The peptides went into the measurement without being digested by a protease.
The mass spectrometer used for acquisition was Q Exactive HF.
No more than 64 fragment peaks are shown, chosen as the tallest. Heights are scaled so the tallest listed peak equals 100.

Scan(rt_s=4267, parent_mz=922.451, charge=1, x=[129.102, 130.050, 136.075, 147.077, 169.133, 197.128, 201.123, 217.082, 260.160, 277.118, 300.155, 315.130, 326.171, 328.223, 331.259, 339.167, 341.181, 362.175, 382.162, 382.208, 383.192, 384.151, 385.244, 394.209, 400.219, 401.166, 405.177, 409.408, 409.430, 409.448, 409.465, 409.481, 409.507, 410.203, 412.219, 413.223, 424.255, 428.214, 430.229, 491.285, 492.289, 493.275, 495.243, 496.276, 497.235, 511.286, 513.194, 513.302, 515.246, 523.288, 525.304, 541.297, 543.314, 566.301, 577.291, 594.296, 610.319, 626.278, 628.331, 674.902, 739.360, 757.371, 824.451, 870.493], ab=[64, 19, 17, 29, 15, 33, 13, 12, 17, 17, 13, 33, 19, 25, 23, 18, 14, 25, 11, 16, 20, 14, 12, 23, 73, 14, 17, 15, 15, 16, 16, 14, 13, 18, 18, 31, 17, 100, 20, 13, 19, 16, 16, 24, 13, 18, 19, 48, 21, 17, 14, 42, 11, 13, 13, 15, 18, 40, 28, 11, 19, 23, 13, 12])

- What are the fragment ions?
  y2-H2O 277.118, internal EGI 300.155, b4 315.130, y3 382.162, a5 400.219, b5-H2O 410.203, b5 428.214, y4 495.243, a6 513.302, b6-H2O 523.288, b6 541.297, b7-H2O 610.319, b7 628.331, b8-H2O 739.360, b8 757.371

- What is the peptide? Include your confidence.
  * GAEGIISEF | almost certain, 98%

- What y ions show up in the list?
  y3 and y4.